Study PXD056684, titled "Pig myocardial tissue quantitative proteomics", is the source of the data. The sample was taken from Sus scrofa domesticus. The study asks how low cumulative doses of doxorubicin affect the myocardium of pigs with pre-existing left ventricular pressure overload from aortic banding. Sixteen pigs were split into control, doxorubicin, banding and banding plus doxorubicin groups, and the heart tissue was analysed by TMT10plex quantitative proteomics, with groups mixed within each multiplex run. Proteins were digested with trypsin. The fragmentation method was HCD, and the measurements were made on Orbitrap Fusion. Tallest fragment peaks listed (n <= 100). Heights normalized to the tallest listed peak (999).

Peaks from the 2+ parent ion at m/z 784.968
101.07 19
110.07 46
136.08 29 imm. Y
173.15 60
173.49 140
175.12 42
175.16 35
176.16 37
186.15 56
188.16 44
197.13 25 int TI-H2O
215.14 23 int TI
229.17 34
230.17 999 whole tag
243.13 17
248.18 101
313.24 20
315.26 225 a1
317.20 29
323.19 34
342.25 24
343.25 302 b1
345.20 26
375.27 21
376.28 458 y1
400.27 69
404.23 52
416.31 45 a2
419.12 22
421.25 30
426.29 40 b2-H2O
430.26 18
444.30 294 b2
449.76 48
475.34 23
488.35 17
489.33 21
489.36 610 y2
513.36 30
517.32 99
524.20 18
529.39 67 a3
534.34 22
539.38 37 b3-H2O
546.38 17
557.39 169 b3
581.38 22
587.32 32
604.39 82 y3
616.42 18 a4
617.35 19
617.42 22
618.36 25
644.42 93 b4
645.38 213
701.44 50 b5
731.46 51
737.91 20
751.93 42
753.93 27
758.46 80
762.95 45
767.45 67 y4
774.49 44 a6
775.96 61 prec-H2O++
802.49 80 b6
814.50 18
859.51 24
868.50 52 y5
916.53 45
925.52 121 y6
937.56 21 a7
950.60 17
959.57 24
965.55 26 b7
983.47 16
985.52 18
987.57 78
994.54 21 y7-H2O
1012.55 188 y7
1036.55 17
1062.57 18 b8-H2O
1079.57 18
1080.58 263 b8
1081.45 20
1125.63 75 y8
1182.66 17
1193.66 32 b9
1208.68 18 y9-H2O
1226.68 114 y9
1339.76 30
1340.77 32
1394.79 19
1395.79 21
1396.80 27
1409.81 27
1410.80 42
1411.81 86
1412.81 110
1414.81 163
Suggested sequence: [TMT6plex]-LTISGTYDLK[TMT6plex]
Match probability: 0.99
Runners-up: none
Mods: a TMT 6/10/11-plex tag on the N-terminus and a TMT 6/10/11-plex tag on K10; Share of listed intensity explained: 63%; Cleavages seen: 9 of 9; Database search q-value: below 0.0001; Precursor neutral mass: 1567.921 Da; Order not fixed by the main ion series: none
Likely co-fragmented peptide: [TMT6plex]-SSIQITGALEDQM[Oxidation]NQLK[TMT6plex]/3 at m/z 784.09, with b2 404.23, b3 517.32, y3 617.42, b4 645.38, y4 731.46, b5 758.46, b6 859.51, b7 916.53, b8 987.57